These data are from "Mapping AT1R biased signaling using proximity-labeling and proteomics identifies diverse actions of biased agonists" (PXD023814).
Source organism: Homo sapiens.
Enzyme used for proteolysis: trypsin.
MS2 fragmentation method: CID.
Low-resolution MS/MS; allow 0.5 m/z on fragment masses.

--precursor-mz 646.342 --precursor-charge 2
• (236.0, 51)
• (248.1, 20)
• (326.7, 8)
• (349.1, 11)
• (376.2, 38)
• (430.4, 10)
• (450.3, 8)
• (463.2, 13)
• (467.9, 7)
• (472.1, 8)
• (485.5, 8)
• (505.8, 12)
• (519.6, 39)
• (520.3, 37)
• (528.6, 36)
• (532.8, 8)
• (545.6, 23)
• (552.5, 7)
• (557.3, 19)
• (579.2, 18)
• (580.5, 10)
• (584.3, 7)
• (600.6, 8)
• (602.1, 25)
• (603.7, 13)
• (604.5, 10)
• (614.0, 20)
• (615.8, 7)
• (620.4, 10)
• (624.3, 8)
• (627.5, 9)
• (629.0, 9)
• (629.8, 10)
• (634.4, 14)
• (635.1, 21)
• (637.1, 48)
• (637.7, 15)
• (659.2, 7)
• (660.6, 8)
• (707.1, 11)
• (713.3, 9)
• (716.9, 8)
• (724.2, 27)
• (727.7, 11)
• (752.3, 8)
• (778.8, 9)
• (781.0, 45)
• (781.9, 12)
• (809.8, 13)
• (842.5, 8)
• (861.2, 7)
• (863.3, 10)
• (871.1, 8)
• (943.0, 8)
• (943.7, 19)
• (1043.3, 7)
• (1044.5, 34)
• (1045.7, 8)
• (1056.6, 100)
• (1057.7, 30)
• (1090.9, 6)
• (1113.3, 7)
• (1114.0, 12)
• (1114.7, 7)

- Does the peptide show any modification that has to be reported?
  Yes, the following: a TMT 6/10/11-plex tag on the N-terminus and carbamidomethylation on C10.

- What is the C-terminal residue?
  Cysteine (C)

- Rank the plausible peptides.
  [+229.1629]-SLPSVETLGC[+57.0215] - confident

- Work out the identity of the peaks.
  236.0: y2, 349.1: y3, 450.3: y4, 579.2: y5, 430.4: b2, 842.5: b6, 1056.6: b8, 637.1: precursor-H2O++, 1057.7: b8 isotope

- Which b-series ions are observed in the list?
  b2, b6 and b8.

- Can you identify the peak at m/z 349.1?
  At m/z 349.1: y3, corresponding to the last 3 residues (LGC), charge 1+.

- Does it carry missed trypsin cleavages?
  No, none.

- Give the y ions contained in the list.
  y2, y3, y4 and y5.